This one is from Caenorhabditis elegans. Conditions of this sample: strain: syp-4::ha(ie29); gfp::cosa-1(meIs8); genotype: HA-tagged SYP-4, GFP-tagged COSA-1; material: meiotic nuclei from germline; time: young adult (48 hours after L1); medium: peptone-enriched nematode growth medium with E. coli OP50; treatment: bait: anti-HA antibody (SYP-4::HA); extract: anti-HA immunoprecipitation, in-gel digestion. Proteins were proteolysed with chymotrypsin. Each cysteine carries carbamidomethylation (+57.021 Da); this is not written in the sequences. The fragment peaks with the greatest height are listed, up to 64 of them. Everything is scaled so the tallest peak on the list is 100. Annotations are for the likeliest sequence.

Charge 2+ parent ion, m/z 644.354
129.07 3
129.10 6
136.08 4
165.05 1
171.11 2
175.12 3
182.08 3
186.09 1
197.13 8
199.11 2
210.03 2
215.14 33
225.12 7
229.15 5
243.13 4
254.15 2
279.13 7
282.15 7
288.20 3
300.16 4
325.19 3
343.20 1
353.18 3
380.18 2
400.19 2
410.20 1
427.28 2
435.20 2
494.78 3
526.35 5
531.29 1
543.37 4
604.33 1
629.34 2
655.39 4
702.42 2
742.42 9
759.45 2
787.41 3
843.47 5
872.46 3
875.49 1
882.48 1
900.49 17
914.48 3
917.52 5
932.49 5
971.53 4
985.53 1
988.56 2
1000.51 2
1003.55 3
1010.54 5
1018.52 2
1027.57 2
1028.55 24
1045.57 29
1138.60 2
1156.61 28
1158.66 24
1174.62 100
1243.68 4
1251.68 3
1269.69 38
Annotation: 288.20 y2 +RL, 543.37 y4 +VR, 759.45 y6 +SE, 917.52 y8 +GT, 988.56 y9 +A, 494.78 y9^2+, 1045.57 y10 +G, 1158.66 y11 +I, 243.13 b2 +EI, 300.16 b3 +G, 1000.51 b10, 1156.61 b11 +R, 427.28 y3-17, 526.35 y4-17, 655.39 y5-17, 742.42 y6-17, 843.47 y7-17, 900.49 y8-17, 971.53 y9-17, 1027.57 y10-18, 1028.55 y10-17, 225.12 b2-18, 282.15 b3-18, 353.18 b4-18, 410.20 b5-18, 1138.60 b11-18, 215.14 a2, 129.07 GA internal, 171.11 IG internal, 186.09 GAG internal
Putative peptide: EIGAGTSEVRRL
Probability correct: 0.99
Also possible: nothing close
Molecular formula: C53H94N18O19
Share of listed intensity explained: 51%
Backbone bonds with an ion: 8 of 11
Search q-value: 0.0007
From protein: Isovaleryl-CoA dehydrogenase, mitochondrial (ivd-1, G5EEH6)
Protein positions: 396-407
Species: Caenorhabditis elegans
Measured neutral mass: 1286.693 Da
Stretches of unproven order: G5-T6, S7-E8, V9-R10